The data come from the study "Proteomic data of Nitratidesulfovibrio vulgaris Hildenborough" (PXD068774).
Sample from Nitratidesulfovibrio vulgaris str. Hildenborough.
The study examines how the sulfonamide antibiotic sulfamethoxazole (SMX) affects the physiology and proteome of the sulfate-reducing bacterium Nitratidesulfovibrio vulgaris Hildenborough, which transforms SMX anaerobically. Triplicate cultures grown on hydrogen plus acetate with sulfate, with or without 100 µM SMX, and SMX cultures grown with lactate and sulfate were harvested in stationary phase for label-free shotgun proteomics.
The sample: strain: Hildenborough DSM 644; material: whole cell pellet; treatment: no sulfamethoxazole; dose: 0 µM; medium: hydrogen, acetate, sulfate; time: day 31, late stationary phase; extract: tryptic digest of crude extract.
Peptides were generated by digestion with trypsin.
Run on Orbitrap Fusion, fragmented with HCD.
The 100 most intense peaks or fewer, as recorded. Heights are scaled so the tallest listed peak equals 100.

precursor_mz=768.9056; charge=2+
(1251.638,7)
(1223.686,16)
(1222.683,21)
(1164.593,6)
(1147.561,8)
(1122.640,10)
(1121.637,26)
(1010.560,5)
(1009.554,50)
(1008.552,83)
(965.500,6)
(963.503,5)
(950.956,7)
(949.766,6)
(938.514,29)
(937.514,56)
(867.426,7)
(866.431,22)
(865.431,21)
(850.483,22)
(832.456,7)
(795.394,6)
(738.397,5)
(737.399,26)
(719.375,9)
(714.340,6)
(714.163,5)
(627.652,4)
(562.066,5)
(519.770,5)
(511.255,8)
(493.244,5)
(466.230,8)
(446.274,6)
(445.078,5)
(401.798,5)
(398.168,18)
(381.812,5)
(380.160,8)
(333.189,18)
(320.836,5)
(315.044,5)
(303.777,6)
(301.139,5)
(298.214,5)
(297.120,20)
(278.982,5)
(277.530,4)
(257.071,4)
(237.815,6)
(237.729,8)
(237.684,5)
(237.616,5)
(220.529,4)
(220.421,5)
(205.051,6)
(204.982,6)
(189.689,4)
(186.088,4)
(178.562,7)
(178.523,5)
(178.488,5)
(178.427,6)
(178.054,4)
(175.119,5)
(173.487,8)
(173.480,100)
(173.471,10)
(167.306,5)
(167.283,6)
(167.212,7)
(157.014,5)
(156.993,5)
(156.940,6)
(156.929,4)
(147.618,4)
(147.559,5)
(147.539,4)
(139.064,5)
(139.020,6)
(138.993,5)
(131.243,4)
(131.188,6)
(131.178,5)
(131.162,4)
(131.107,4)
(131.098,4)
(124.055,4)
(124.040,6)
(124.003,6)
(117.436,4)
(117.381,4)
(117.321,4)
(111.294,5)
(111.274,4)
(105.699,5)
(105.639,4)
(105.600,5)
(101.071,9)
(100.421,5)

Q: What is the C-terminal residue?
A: Arginine, i.e. R.

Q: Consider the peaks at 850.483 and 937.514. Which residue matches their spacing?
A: They sit 87.031 apart, and that matches serine (S) (residue mass 87.032).

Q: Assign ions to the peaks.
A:
ion	m/z
y9	1008.552
y8	937.514
y9 isotope	1009.554
y8 isotope	938.514
y6	737.399
y10	1121.637
y7	850.483
y11	1222.683
b3-H2O	297.120
b4-H2O	398.168
y3	333.189
y11 isotope	1223.686
y10 isotope	1122.640
imm(Q)	101.071
b5-H2O	511.255
y4	446.274
y9 2nd isotope	1010.560
y6 isotope	738.397
y1	175.119

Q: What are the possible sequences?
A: EGQTLASIQYLASR [99%]

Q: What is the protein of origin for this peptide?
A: RNA-binding protein KhpB (khpB, Q72D52), residues 325 to 338.